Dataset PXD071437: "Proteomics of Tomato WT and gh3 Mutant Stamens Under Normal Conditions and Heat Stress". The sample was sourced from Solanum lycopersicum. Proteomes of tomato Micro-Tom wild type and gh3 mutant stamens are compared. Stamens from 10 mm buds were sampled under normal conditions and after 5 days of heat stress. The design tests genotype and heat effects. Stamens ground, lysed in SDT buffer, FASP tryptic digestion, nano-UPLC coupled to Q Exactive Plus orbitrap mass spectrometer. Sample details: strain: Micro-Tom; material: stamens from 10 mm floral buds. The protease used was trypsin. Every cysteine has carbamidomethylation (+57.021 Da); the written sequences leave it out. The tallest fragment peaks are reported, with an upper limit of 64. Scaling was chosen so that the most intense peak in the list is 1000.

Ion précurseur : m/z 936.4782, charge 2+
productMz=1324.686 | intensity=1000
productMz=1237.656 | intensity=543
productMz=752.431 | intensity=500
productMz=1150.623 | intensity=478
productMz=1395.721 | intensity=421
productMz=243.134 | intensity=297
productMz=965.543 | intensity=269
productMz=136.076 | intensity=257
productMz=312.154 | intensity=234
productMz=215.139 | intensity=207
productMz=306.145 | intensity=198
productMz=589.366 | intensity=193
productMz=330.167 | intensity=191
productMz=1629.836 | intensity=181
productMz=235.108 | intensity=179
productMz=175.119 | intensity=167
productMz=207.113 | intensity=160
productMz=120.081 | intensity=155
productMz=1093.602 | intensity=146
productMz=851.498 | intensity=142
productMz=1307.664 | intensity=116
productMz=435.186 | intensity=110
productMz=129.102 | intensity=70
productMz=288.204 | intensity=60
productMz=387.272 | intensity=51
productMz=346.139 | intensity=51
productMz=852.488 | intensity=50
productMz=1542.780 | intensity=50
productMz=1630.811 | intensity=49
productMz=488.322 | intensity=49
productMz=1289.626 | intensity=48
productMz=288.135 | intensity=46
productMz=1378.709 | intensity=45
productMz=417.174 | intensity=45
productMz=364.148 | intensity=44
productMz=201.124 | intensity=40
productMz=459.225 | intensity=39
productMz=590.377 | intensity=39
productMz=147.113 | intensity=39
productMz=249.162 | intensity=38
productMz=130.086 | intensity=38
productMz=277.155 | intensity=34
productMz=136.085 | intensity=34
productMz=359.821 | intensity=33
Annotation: y_1 +R 175.119 | y_2 +L 288.204 | y_3 +V 387.272 | y_4 +T 488.322 | y_5 +T 589.366 | y_6 +Y 752.431 | y_7 +V 851.498 | y_8 +N 965.543 | y_9 +Q 1093.602 | y_10 +G 1150.623 | y_11 +S 1237.656 | y_12 +S 1324.686 | y_13 +A 1395.721 | y_14 +F 1542.780 | y_15 +S 1629.836 | b_2 +LE 243.134 | b_3 +S 330.167 | y_12-NH3 1307.664 | y_13-NH3 1378.709 | b_3-H2O 312.154 | b_4-H2O 459.225 | a_2 215.139 | int TV 201.124 | int SF-CO 207.113 | int SF 235.108 | int SFA-H2O 288.135 | int SFA 306.145 | int ESF-H2O 346.139 | int ESF 364.148 | int ESFA 435.186 | imm(F) 120.081 | imm(Y) 136.076
Proposed sequence: LESFASSGQNVYTTVLR (0.99)
Elemental formula: C82H130N22O28
Mass error: -0.3 ppm
Backbone bonds with an ion: 15 of 16
Residues the ladder does not order: L1-E2